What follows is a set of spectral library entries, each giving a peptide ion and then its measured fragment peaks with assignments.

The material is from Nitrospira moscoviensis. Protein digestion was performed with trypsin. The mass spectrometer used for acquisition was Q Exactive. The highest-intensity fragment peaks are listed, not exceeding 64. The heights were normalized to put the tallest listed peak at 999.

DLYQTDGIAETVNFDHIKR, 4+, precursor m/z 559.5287
155.0804 260
157.0959 103
159.0906 402
165.0535 238
166.0964 95
169.0961 91
170.0589 289
173.0919 171
173.1274 248
175.1178 519 y(1)
182.0799 245
187.1429 127
199.0505 218
200.1425 181 y(3)-NH3²⁺
201.0859 151
201.1232 691 a(2)
203.1165 299
212.1011 180
213.0847 138
225.0071 93
229.1168 182 b(2)
239.1125 417
251.1191 171
255.1491 476
260.1955 381
272.1747 999
275.1021 144
283.1432 120
302.1342 105 int AET
303.2129 161 y(2)
346.2074 104
374.1583 115
445.2468 424
446.2374 123
451.2665 118
465.2474 273 y(7)²⁺
483.2351 147
488.3079 235
498.2151 101
514.2916 169
514.7868 198 y(8)²⁺
522.3018 292
553.3586 267 y(4)
557.2542 204
565.3069 188 y(9)²⁺
608.3034 176
630.3130 109
656.8361 120 y(11)-NH3²⁺
665.3478 258 y(11)²⁺
668.3863 190 y(5)
671.3392 154
673.8460 109
735.4185 200
774.3369 113
792.4293 585
815.4465 209 y(6)
819.4267 443
836.1233 107
837.4529 151
861.4794 111
889.4865 464
918.5495 107
929.4913 284 y(7)
1881.3795 129
Match probability: 99%

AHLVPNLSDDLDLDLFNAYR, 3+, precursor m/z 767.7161
158.0918 176 y(1)-NH3
159.0906 160
169.0964 139
169.1324 123
173.1272 282
175.1183 730 y(1)
183.1480 558
185.1636 434
187.1433 126
201.1218 301
209.1023 392 b(2)
211.1423 500
212.1016 401
213.1582 175
229.1168 287
268.1639 152
282.1805 186
301.0232 122
318.0935 162 int SDD
322.1862 854 b(3)
328.1865 345
344.1459 142 int DDL
378.2104 138
409.2206 125 y(3)
421.2533 570 b(4)
435.2645 153
435.7610 160
464.2870 121
523.2595 308 y(4)
558.3124 160
632.3549 173 b(6)
642.2722 150 int PNLSDD
658.3387 145
659.3803 575
670.3273 548 y(5)
745.4238 137
772.4708 188
783.4136 284 y(6)
821.4586 153
821.9568 191
869.5181 999
870.3712 153
898.4297 526 y(7)
901.4648 136
929.9856 320
934.5422 121
940.5698 136
941.5767 260
942.5466 148
947.4684 163
987.0205 191
987.5341 256
1011.5699 149
1012.5549 206
1044.0452 185
1044.5387 363
1045.5260 168
1050.5103 178
1078.5021 336
1126.5471 359 y(9)
1343.6752 136
1402.7408 134
1403.7218 206 b(13)
1457.2118 124
Match probability: 99%

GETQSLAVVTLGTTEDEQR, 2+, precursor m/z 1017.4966
153.5835 132
162.5111 115
175.1163 223 y(1)
187.0707 179 b(2)
189.6292 113
201.1236 117 int SL
221.6860 136
223.1056 133
230.1129 189 int TQ
270.1066 125 b(3)-H2O
301.0199 174
303.1764 250 y(2)
338.3752 131
384.2212 163
398.1666 189 b(4)-H2O
432.2182 291 y(3)
475.7271 130
579.1249 125
715.2809 131
768.4031 146
935.3989 719 y(8)
1048.4836 218 y(9)
1149.5320 700 y(10)
1197.2980 174
1248.5962 999 y(11)
1299.8572 165
1347.6693 446 y(12)
1418.7010 489 y(13)
1531.7994 170 y(14)
Match probability: 99%

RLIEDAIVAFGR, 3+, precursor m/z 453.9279
102.0550 647 imm(E)
104.0529 556
110.0710 697
111.4975 168
120.0806 999 imm(F)
125.8508 141
129.1018 402
130.0648 204
131.1791 145
136.0758 183
143.1170 214
147.1122 219
153.5869 221
153.5996 191
169.1328 931
170.0592 206
171.1118 161
173.1271 263
175.1183 290 y(1)
195.0872 311
197.1277 615
208.1376 163
209.0562 225
212.1012 164
219.1482 681
247.1446 189
262.1271 168
266.1599 296
284.1698 312
301.0283 188
338.8395 259
341.1920 400
344.1945 524
370.3966 170
379.2038 166 y(3)
427.6693 176
440.2596 384
450.2412 387 y(4)
470.3792 212
549.3098 424 y(5)
627.3464 709 b(5)
649.4785 160
698.3777 361 b(6)
Match probability: 99%

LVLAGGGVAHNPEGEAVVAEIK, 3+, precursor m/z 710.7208
147.1120 281 y(1)
155.0806 169
157.1330 115
159.0912 76
167.0805 268
175.1178 113
185.1276 164
185.1640 999 a(2)
195.0754 192
212.1010 174
213.1585 674 b(2)
226.1545 107
231.0780 76
240.1322 85
242.1489 109 int LAG
252.1086 110
258.1438 248
259.0733 993
260.1950 176 y(2)
276.1534 332
283.1753 168
301.1140 199
326.2430 140 b(3)
359.1690 98
369.1761 176
371.2296 137 y(3)-H2O
378.1485 125
380.1266 241
389.2385 191 y(3)
406.1410 479
413.1590 90
460.2744 362 y(4)
463.1616 426
471.7463 956
483.2261 80
484.2023 84 int PEGEA
500.2571 160
538.7370 89
554.2565 127
559.3469 92 y(5)
574.3192 217
593.2797 178
611.2762 74
617.2346 194
631.3018 99
664.3159 126
667.3348 135
673.3132 77
689.3421 866
777.4009 78 b(17)-H2O²⁺
788.4142 262
845.4318 417
867.4468 122 y(18)²⁺
867.9326 109
896.5267 150
902.9603 180 y(19)²⁺
942.4813 914
999.5108 327
1016.4006 71
1141.6055 322 y(11)
1146.5726 95
1255.6456 72 y(12)
1392.6948 72 y(13)
2103.9756 105
Match probability: 99%

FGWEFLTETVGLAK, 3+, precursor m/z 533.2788
119.0480 35
120.0804 999 imm(F)
129.1017 230 y(1)-H2O
130.0645 246
130.0852 89 y(1)-NH3
132.0797 44
133.0847 125
136.0744 122
143.1168 93
147.1115 161 y(1)
149.0438 88
157.1320 51
158.0912 35
159.0911 289 imm(W)
167.0548 272
170.0588 104
171.1116 62
173.1270 83
175.1178 98
177.1126 37
187.0857 46 b(2)-H2O
200.1376 35 y(2)-H2O
201.1225 51 y(2)-NH3
203.1011 107
205.0964 73 b(2)
216.1128 45
218.1480 152 y(2)
221.0839 166
221.3610 50
225.0416 333
227.0202 46
231.0949 56
233.1644 45
239.0694 39
239.0937 726
240.1339 48 int TVG-H2O
244.1069 196
258.1442 65 int TVG
261.1579 36
272.1712 36
277.1164 41
295.1021 63
299.0607 257
299.0952 51
300.0589 56
316.1290 57
355.1967 41
373.1473 63 int GWE
388.2530 256 y(4)
391.1739 50 b(3)
419.2372 40
429.1949 36
463.1986 35 int WEF
487.3218 108 y(5)
520.2195 116 b(4)
550.2830 119
588.3668 195 y(6)
639.2979 40
681.4008 42
717.4148 79 y(7)
720.3819 94
807.4188 139
818.4619 129 y(8)
886.3340 45
Match probability: 99%